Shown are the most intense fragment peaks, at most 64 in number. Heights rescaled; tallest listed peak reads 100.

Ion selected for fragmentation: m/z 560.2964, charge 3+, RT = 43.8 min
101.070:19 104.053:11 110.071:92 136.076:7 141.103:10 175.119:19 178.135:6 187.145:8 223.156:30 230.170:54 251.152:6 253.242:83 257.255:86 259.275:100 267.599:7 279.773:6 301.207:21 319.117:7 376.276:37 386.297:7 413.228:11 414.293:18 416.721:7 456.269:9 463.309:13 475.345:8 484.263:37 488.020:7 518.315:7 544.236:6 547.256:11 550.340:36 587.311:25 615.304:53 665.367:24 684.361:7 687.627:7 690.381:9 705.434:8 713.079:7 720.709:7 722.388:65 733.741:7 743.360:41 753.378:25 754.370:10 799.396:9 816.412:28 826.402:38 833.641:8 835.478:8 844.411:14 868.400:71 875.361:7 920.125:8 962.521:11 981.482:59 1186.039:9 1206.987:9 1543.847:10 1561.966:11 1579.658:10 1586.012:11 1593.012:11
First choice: RQQAMQTLGDSSK(tmt)
Estimated confidence: very high, 99%
Also possible: -
Mods: a TMT 6/10/11-plex tag on K13 | Mass error: +0.2 ppm | Explained intensity: 41% | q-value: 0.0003 | Protein match: Uncharacterized protein (MGAL_10B036217, A0A8B6EYQ6) | Location: 30-42 | Protein's organism: Mytilus galloprovincialis | Observed mass: 1677.867 Da
Fragment matches: 101.070 -> immonium Q, 104.053 -> immonium M, 223.156 -> y2-H2O(2+), 230.170 -> whole tag, 376.276 -> y1, 413.228 -> b3, 456.269 -> a4, 463.309 -> y2, 484.263 -> b4, 550.340 -> y3, 587.311 -> a5, 615.304 -> b5, 665.367 -> y4, 722.388 -> y5, 743.360 -> b6, 753.378 -> y12-NH3(2+), 816.412 -> a7, 826.402 -> b7-H2O, 835.478 -> y6, 844.411 -> b7

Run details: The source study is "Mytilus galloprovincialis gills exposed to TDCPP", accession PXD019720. Organism: Mytilus galloprovincialis. Sample details: run type: fraction series; material: gills; mixed conditions: control, solvent control (acetone) and TDCPP 10 µg/L at 7 and 28 days; extract: high pH reversed-phase peptide fraction; fraction: fraction 2. Digestion enzyme: trypsin. Spectra were acquired on LTQ Orbitrap Elite.